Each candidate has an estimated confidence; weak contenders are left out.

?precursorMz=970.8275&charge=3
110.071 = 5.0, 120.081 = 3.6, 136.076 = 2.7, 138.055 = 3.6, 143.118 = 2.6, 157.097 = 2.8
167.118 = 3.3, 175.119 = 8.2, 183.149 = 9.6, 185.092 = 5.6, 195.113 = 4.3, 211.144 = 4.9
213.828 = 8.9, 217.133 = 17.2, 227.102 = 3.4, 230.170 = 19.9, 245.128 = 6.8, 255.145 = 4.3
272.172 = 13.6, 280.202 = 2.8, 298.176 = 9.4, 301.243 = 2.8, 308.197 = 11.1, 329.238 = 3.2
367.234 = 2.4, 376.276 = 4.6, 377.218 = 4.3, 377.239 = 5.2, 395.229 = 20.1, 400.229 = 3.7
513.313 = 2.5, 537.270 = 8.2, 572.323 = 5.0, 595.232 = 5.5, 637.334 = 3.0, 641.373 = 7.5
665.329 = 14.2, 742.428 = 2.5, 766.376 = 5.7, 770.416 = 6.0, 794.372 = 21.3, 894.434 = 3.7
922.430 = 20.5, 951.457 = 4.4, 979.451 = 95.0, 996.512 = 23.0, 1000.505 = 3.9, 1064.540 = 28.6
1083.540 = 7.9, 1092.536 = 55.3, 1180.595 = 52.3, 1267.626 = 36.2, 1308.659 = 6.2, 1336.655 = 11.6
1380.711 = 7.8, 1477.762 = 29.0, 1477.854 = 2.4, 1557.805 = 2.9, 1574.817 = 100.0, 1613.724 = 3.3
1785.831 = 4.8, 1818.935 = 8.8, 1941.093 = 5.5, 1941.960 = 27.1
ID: (tmt)-FC(cam)QEQGIPFPPISPSPEEQLQPR
Posterior probability: 99%
Chemical formula: C128[13C]4H201N32[15N]O39S
Error: +0.8 ppm
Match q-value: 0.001
Measured neutral mass: 2909.461 Da
Residues the ladder does not order: P8-F9, P16-E17
Fragment matches: imm. F at 120.081 | internal SP-28 at 157.097 | internal PP-28 at 167.118 | y1 at 175.119 | internal IP-28 at 183.149 | internal SP at 185.092 | internal PP at 195.113 | internal IP at 211.144 | internal PF-28 at 217.133 | internal PE at 227.102 | cleaved tag at 230.170 | internal PF at 245.128 | y2-17 at 255.145 | y2 at 272.172 | internal PIS at 298.176 | internal PPI at 308.197 | b1 at 377.239 | internal PPIS at 395.229 | y3 at 400.229 | y4 at 513.313 | b2 at 537.270 | a3 at 637.334 | y5 at 641.373 | b3 at 665.329 | a4 at 766.376 | y6 at 770.416 | b4 at 794.372 | a5 at 894.434 | b5 at 922.430 | a6 at 951.457 | b6 at 979.451 | y8 at 996.512 | a7 at 1064.540 | y9 at 1083.540 | b7 at 1092.536 | y10 at 1180.595 | y11 at 1267.626 | a9 at 1308.659 | b9 at 1336.655 | y12 at 1380.711 | y13 at 1477.762 | y14 at 1574.817 | y16 at 1818.935

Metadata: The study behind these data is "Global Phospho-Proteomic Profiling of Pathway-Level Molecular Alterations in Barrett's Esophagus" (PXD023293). This sample is of Homo sapiens origin. Conditions of this sample: material: esophageal biopsy; multiplexed: Barrett's esophagus, paired adjacent normal and non-Barrett's control biopsies. Protease used: trypsin. MS used: Q Exactive HF-X. Note that fragments of known charge are reported as if singly charged.